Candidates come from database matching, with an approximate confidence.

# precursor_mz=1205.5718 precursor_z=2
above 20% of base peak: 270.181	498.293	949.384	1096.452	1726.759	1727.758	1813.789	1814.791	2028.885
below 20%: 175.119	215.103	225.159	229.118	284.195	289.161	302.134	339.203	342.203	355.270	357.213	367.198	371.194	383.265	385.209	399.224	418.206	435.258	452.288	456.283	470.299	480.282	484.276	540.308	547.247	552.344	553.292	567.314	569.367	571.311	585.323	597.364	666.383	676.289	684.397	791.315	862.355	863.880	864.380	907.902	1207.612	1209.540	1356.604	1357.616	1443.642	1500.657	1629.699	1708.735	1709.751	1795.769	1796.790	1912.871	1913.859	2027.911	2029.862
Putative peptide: VGLIDVSPEGSFLFSADEEENR - 0.99
Modified residues: none
Chemical formula: C105H160N26O39
Monoisotopic mass: 2409.1336 Da
Backbone bonds with an ion: 19 of 21
Protein: ATPase dynein-related AAA domain-containing protein (aq_2011, O67811)
Neutral mass: 2409.129 Da
Labelled peaks: 175.12 y1 | 215.10 internal-DV | 229.12 internal-ID | 270.18 b3 | 284.20 internal-GLI | 289.16 y2 | 302.13 internal-DVS | 342.20 internal-LID | 355.27 a4 | 383.27 b4 | 399.22 internal-GLID | 418.21 y3 | 470.30 a5 | 480.28 b5-18 | 498.29 b5 | 547.25 y4 | 569.37 a6 | 597.36 b6 | 666.38 b7-18 | 676.29 y5 | 684.40 b7 | 791.32 y6 | 862.36 y7 | 863.88 y15^2 | 864.38 y15^2 M+1 | 949.38 y8 | 1096.45 y9 | 1209.54 y10 | 1356.60 y11 | 1357.62 y11 M+1 | 1443.64 y12 | 1500.66 y13 | 1629.70 y14 | 1708.74 y15-18 | 1709.75 y15-18 M+1 | 1726.76 y15 | 1727.76 y15 M+1 | 1795.77 y16-18 | 1813.79 y16 | 1814.79 y16 M+1 | 1912.87 y17 | 1913.86 y17 M+1

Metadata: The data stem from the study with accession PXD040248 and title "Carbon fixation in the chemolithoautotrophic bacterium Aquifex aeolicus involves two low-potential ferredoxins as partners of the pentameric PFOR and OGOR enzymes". Sampled organism(s): Aquifex aeolicus. Experimental condition: strain: VF5; material: cells; medium: SME mineral medium with thiosulfate under H2/CO2; time: late exponential phase; extract: total protein extract (5% SDS), S-Trap digestion. Digestion protease: trypsin. Spectra from Q Exactive, fragmentation method HCD.